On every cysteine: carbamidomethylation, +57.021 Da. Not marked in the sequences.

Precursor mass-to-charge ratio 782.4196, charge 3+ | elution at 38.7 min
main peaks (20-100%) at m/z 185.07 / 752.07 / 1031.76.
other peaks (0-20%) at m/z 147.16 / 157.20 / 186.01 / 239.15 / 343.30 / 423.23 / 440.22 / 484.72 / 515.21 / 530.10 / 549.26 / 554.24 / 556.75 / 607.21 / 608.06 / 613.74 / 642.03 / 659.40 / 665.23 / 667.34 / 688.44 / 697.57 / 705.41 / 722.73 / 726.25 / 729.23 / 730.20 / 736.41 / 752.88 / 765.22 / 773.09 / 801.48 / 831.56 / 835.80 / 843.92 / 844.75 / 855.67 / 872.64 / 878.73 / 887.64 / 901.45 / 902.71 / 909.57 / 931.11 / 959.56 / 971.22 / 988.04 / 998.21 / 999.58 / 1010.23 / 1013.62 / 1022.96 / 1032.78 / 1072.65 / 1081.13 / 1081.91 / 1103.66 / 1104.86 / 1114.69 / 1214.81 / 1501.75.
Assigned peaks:
y1 +K: 147.16
y6: 688.44
y7 +L: 801.48
y8 +T: 902.71
y11 +GGS: 1103.66
y15: 1501.75
y17²⁺ +GK: 843.92
y18²⁺ +S: 887.64
y19²⁺ +S: 931.11
y20²⁺ +N: 988.04
y21²⁺ +S: 1031.76
y22²⁺ +V: 1081.13
b2 +AL: 185.07
b7: 659.40
b10 +GKG: 901.45
b12 +NV: 1114.69
b17²⁺: 773.09
b6-H2O: 554.24
a2: 157.20
a4: 343.30
b12-H2O²⁺ or b12-NH3²⁺: 549.26
b16²⁺ or y14²⁺: 722.73
y21-H2O²⁺ or y21-NH3²⁺: 1022.96
y11 M+1: 1104.86
Proposed sequence: ALVSNSSGKGNVQGGSTLTQQLAK
ID confidence: 99%
Other candidates: -
Mods: none
Monoisotopic mass: 2344.2347 Da
Precursor mass error: +1.0 ppm
Share of listed intensity explained: 42%
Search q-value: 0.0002
Residues the ladder does not order: A1-L2, G8-K9, N11-V12, G14-S16, T19-A23

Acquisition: Sample source (organism): Methylorubrum extorquens PA1. Experimental condition: strain: PA1; material: bacterial cells. Enzymatic digestion was performed using trypsin. For these measurements the instrument was Orbitrap Fusion and fragmentation was done by HCD. Expect fragment mass errors of up to 0.5 m/z.